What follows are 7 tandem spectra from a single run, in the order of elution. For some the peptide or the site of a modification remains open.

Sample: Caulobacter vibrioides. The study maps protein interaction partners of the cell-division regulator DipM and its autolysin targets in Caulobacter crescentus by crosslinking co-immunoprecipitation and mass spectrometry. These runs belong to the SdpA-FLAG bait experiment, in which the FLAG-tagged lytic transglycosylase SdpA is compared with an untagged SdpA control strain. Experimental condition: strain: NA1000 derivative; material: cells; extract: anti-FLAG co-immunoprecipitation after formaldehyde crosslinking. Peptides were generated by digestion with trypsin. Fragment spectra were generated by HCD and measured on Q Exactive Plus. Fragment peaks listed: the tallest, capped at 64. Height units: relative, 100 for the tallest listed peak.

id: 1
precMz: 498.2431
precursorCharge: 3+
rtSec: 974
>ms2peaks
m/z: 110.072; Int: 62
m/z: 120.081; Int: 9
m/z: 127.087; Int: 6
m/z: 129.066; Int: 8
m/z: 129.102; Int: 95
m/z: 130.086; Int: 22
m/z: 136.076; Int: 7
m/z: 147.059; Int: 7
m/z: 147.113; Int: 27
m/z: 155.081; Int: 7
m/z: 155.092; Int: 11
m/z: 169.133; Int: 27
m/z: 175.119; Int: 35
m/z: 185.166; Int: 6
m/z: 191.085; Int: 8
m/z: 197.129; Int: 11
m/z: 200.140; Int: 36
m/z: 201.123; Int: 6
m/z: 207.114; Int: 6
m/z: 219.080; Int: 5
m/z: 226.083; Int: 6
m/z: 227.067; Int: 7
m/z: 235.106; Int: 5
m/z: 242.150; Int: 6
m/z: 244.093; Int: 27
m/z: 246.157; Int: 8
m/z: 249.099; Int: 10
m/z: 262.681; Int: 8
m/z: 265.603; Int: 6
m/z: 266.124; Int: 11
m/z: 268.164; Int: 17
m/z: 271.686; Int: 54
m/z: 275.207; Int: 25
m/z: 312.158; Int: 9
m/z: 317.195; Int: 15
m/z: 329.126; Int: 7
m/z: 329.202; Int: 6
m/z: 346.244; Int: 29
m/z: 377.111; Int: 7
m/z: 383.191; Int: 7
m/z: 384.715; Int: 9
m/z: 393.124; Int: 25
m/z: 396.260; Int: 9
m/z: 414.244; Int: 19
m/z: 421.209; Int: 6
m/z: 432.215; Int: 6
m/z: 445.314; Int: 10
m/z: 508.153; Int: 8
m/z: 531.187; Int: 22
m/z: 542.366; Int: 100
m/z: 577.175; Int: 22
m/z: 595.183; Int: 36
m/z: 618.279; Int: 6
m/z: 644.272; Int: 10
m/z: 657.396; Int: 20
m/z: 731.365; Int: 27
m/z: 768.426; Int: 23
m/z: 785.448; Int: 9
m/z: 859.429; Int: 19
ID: (carb)-M(ox)AMDSLQDPVAKK, probability 50%; (carb)-MAM(ox)DSLQDPVAKK, probability 35%
These differ only in where the modification sits.
Species: Caulobacter vibrioides
Peak annotations for the first candidate: y(1)-18 (129.102) | y(1)-17 (130.086) | y(1) (147.113) | int. PV-28 (169.133) | int. PV (197.129) | int. AK (200.140) | int. SL (201.123) | int. LQ (242.150) | int. QD (244.093) | int. PVA (268.164) | y(5)(2+) (271.686) | y(2) (275.207) | int. DPV (312.158) | b(3)-64 (329.126) | y(6)(2+) (329.202) | y(3) (346.244) | int. DPVA (383.191) | y(7)-17(2+) (384.715) | b(3) (393.124) | int. PVAK (396.260) | y(4) (445.314) | b(4) (508.153) | b(5)-64 (531.187) | y(5) (542.366) | b(5)-18 (577.175) | b(5) (595.183) | b(6)-64 (644.272) | y(6) (657.396) | y(7)-17 (768.426) | y(7) (785.448)

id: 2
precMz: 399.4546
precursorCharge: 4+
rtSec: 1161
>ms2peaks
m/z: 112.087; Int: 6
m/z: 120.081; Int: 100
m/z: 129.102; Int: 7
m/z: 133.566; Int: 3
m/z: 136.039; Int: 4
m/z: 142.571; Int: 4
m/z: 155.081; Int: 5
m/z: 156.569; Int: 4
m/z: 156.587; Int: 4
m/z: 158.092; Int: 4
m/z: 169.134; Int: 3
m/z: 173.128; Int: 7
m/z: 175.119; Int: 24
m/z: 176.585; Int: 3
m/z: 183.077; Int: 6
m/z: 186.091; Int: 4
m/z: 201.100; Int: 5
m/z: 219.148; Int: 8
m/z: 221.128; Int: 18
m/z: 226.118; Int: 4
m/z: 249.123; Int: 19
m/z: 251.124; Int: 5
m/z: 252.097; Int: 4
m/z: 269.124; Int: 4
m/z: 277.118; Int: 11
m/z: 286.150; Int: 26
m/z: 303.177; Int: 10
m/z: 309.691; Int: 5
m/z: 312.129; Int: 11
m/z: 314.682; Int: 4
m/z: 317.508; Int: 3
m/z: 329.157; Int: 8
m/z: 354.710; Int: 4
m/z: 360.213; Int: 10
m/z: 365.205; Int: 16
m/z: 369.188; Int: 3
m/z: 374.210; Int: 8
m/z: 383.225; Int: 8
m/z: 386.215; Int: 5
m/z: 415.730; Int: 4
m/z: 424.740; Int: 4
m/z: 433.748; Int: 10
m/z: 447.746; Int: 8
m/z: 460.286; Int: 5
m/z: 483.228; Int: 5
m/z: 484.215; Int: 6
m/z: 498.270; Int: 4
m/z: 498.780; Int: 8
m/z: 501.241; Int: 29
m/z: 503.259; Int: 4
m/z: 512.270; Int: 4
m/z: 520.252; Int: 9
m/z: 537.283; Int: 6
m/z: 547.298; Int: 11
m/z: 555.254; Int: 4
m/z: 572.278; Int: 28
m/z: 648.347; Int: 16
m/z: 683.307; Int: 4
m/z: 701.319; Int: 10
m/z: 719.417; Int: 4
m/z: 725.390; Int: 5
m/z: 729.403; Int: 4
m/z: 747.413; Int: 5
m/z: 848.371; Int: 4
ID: TFRDKVFEADT(-h2o)QR, probability 90%
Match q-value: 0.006
Species: Caulobacter vibrioides
Order not fixed by the main ion series: T1-F2, R3-D4
Peak annotations: imm R-17 (112.087) | imm F (120.081) | y(1)-17 (158.092) | y(1) (175.119) | a(2) (221.128) | b(2) (249.123) | y(4)(2+) (251.124) | int. FE (277.118) | y(2)-17 (286.150) | y(2) (303.177) | b(6)-18(2+) (365.205) | y(3)-17 (369.188) | b(6)(2+) (374.210) | y(3) (386.215) | b(7)(2+) (447.746) | y(4)-18 (483.228) | y(4)-17 (484.215) | y(4) (501.241) | b(8)-18(2+) (503.259) | b(8)(2+) (512.270) | b(4) (520.252) | int. FRDK (547.298) | y(5)-17 (555.254) | y(5) (572.278) | b(5) (648.347) | y(6)-18 (683.307) | y(6) (701.319) | a(6) (719.417) | b(6)-18 (729.403) | b(6) (747.413)

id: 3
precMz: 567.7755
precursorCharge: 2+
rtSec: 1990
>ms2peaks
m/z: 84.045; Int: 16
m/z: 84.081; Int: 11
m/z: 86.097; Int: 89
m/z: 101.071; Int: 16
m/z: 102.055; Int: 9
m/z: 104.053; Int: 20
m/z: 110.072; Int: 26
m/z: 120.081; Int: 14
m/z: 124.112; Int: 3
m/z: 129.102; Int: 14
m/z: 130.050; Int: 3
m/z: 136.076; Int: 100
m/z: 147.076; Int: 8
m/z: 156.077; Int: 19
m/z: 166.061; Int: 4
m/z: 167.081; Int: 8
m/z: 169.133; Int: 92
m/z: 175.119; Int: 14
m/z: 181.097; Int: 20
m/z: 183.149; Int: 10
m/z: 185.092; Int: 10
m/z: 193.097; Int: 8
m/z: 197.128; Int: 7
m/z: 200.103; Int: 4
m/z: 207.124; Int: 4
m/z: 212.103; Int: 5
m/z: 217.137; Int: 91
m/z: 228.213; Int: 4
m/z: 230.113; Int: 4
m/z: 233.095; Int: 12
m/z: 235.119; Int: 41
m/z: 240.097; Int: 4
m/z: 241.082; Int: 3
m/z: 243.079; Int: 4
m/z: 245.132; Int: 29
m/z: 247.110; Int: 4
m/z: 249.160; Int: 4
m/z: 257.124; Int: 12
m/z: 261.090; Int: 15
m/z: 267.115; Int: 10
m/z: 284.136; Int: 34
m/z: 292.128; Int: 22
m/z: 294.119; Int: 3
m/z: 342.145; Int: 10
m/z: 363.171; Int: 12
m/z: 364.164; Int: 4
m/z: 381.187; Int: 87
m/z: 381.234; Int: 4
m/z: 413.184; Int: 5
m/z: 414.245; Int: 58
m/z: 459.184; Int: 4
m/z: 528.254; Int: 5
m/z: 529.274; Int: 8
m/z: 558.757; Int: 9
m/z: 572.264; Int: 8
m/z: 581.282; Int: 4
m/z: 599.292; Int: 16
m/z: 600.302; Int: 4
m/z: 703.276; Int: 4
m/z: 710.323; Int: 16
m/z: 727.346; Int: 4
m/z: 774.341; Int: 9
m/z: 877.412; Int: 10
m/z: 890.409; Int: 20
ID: LMYQAFPHQ, probability 99%
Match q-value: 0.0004
Species: Caulobacter vibrioides
Order not fixed by the main ion series: L1-M2
Peak annotations: imm Q-17 (84.045) | imm L/I (86.097) | imm Q (101.071) | imm M (104.053) | imm H (110.072) | imm F (120.081) | y(1)-17 (130.050) | imm Y (136.076) | y(1) (147.076) | int. QA (200.103) | int. PH-28 (207.124) | a(2) (217.137) | int. PH (235.119) | b(2) (245.132) | y(2) (284.136) | int. YQ (292.128) | y(3)-17 (364.164) | y(3) (381.187) | y(4) (528.254) | y(5) (599.292) | y(6)-17 (710.323) | y(6) (727.346) | y(7) (890.409)

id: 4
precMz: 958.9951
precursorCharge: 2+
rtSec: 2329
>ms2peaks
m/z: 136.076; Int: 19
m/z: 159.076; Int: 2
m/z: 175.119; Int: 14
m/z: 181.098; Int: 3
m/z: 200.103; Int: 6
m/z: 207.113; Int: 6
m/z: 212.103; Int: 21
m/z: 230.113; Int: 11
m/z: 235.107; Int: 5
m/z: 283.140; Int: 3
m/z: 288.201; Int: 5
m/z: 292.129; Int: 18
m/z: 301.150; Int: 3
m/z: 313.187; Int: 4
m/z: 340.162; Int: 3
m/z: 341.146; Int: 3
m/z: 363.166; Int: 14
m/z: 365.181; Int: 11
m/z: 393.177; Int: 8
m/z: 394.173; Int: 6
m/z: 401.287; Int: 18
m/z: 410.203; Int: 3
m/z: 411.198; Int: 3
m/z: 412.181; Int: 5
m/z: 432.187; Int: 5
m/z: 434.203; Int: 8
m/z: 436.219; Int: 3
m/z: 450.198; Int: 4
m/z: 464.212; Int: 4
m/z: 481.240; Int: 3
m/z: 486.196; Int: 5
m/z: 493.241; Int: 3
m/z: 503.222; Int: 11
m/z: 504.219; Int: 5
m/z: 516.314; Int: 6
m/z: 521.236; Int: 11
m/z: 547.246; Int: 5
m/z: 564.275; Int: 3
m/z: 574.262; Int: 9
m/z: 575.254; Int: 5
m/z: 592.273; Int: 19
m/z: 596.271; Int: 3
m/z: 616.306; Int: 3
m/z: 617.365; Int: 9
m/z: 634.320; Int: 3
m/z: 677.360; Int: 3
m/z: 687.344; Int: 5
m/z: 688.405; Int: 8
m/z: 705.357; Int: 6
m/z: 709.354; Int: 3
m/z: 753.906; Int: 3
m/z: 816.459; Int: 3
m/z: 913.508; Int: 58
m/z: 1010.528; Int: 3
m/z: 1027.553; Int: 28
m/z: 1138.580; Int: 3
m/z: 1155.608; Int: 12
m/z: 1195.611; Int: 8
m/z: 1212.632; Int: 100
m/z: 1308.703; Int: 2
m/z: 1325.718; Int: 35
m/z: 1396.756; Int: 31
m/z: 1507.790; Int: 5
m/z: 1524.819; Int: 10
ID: ASAYQAIGQNPQATDLIR, probability 99%
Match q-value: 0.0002
Species: Caulobacter vibrioides
Order not fixed by the main ion series: A1-S2
Peak annotations: imm Y (136.076) | b(2) (159.076) | y(1) (175.119) | int. QA (200.103) | int. AY-28 (207.113) | b(3)-18 (212.103) | b(3) (230.113) | int. AY (235.107) | int. QAT-18 (283.140) | y(2) (288.201) | int. YQ (292.129) | int. QAT (301.150) | int. QAI (313.187) | int. QNP (340.162) | int. AYQ (363.166) | a(4) (365.181) | b(4) (393.177) | y(3) (401.287) | int. NPQA (411.198) | int. AYQA (434.203) | int. SAYQ (450.198) | a(5) (493.241) | b(5)-18 (503.222) | y(4) (516.314) | b(5) (521.236) | a(6) (564.275) | b(6)-18 (574.262) | b(6) (592.273) | y(5) (617.365) | a(7) (677.360) | b(7)-18 (687.344) | y(6) (688.405) | b(7) (705.357) | y(14)-18(2+) (753.906) | y(7) (816.459) | y(8) (913.508) | y(9)-17 (1010.528) | y(9) (1027.553) | y(10)-17 (1138.580) | y(10) (1155.608) | y(11)-17 (1195.611) | y(11) (1212.632) | y(12)-17 (1308.703) | y(12) (1325.718) | y(13) (1396.756) | y(14)-17 (1507.790) | y(14) (1524.819)

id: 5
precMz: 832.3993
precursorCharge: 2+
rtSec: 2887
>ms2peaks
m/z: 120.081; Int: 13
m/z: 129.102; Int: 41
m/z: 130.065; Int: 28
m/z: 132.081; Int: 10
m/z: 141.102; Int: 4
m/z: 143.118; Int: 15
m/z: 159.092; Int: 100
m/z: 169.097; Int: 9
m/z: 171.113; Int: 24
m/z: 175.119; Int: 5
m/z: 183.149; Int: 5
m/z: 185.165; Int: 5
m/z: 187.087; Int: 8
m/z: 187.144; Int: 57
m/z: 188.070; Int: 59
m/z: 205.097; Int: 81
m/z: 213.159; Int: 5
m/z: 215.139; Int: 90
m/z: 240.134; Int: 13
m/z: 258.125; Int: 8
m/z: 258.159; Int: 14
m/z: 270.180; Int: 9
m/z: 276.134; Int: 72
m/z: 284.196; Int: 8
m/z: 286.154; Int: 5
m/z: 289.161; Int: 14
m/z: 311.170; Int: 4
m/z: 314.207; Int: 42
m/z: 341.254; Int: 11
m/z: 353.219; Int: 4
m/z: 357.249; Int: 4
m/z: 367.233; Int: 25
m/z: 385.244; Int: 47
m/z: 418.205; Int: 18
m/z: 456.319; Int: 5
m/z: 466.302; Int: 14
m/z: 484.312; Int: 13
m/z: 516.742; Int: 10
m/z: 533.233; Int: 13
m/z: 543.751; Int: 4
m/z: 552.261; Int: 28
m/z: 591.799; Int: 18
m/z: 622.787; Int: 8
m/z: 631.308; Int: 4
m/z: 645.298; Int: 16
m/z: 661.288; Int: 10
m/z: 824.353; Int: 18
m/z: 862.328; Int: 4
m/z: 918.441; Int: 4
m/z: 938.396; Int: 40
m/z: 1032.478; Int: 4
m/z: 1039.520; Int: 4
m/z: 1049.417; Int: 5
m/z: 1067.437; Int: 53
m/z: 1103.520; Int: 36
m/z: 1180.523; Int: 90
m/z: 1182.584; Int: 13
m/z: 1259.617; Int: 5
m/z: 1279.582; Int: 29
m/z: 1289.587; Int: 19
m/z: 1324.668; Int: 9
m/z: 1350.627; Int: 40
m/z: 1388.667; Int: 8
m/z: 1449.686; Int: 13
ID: KIVSDGNGM(ox)NAWVAW, probability 99%
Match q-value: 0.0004
Species: Gallus gallus
Order not fixed by the main ion series: K1-V3, S4-M9
Peak annotations: imm W (159.092) | y(1)-18 (187.087) | y(1) (205.097) | y(2)-18 (258.125) | y(2) (276.134) | b(3) (341.254) | b(10)(2+) (516.742) | b(11)-17(2+) (543.751) | b(11)(2+) (552.261) | b(12)(2+) (645.298) | b(9) (918.441) | b(10) (1032.478) | b(11)-64 (1039.520) | b(11) (1103.520) | b(12) (1289.587) | b(13)-64 (1324.668) | b(13) (1388.667)

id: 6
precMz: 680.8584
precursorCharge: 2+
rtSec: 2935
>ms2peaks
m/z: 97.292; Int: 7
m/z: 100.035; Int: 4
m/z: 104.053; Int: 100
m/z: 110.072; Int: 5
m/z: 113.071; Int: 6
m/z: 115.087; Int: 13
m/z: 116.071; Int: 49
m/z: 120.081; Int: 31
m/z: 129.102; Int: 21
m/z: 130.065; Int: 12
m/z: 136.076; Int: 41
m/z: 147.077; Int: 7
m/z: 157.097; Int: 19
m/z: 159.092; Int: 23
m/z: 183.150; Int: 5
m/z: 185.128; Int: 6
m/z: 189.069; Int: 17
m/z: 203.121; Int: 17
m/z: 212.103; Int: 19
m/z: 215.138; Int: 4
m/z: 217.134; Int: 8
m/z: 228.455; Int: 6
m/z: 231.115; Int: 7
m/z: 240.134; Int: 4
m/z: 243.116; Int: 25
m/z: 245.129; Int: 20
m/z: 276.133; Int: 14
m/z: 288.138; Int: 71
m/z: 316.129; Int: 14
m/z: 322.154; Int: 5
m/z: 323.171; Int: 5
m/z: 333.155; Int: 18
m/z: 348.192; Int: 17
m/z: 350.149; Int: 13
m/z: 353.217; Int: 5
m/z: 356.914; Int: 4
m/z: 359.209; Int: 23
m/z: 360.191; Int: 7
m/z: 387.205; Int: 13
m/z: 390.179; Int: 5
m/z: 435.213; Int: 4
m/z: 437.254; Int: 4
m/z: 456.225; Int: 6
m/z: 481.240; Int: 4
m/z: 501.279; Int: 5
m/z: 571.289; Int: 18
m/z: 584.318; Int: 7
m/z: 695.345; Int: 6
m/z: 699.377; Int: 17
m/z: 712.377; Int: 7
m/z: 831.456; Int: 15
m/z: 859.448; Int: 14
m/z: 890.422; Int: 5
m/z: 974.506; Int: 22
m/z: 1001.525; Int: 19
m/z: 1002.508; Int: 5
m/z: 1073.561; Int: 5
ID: VGMVFQKPNPFP, probability 99%
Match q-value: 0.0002
Species: Caulobacter vibrioides
Order not fixed by the main ion series: V1-G2, F5-Q6, P8-N9, P10-F11
Peak annotations: imm M (104.053) | y(1) (116.071) | imm F (120.081) | a(2) (129.102) | b(2) (157.097) | int. GM (189.069) | int. MV-28 (203.121) | int. PN (212.103) | int. MV (231.115) | y(2)-18 (245.129) | int. FQ (276.133) | b(3) (288.138) | a(4) (359.209) | y(3) (360.191) | b(4) (387.205) | y(4)-18 (456.225) | int. FQKP (501.279) | y(5) (571.289) | y(6) (699.377) | y(8) (974.506) | b(9) (1001.525) | y(9) (1073.561)

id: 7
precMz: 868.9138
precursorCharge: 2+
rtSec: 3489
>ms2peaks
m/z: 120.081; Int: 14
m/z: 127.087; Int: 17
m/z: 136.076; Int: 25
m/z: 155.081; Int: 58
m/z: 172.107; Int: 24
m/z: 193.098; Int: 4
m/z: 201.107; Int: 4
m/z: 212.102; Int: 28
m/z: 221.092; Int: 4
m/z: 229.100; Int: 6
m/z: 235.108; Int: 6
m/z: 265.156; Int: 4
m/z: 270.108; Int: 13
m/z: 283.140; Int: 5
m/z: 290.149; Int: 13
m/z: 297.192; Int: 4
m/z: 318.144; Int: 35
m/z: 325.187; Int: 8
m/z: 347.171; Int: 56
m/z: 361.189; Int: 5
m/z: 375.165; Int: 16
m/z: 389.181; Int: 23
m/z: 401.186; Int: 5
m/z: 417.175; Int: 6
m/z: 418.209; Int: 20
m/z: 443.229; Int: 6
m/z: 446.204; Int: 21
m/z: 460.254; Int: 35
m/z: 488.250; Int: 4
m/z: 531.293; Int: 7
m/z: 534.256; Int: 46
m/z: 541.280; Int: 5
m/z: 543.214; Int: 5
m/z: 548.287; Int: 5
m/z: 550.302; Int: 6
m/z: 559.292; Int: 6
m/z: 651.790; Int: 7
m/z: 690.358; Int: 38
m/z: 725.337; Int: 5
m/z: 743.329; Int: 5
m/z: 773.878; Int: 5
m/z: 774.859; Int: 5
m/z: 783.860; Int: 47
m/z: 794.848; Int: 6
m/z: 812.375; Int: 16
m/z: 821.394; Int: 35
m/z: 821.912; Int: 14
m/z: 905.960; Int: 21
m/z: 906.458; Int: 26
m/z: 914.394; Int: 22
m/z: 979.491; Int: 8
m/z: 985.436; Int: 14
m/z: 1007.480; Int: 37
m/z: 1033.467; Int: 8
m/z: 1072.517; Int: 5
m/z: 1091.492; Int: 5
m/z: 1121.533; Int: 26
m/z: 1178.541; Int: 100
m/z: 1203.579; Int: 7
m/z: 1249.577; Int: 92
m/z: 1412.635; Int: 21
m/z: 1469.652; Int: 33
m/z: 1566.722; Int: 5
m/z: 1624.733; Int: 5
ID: IGPGYAGNWMRPGDFV, probability 99%
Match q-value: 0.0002
Species: Caulobacter vibrioides
Order not fixed by the main ion series: P12-D14, F15-V16
Peak annotations: imm F (120.081) | int. GP-28 (127.087) | imm Y (136.076) | int. GP (155.081) | int. GY-28 (193.098) | int. GPG (212.102) | int. GY (221.092) | int. YA (235.108) | y(2) (265.156) | int. PGD (270.108) | a(4) (297.192) | int. PGY (318.144) | b(4) (325.187) | int. GPGY (375.165) | int. PGYA (389.181) | int. PGDF (417.175) | int. PGYAG (446.204) | a(5) (460.254) | b(5) (488.250) | a(6) (531.293) | y(5) (534.256) | b(6)-18 (541.280) | b(6) (559.292) | y(6) (690.358) | y(14)-18(2+) (774.859) | y(14)(2+) (783.860) | y(15)(2+) (812.375) | y(7) (821.394) | y(8) (1007.480) | y(9) (1121.533) | y(10) (1178.541) | b(11) (1203.579) | y(11) (1249.577) | y(12) (1412.635) | y(13) (1469.652) | y(14) (1566.722)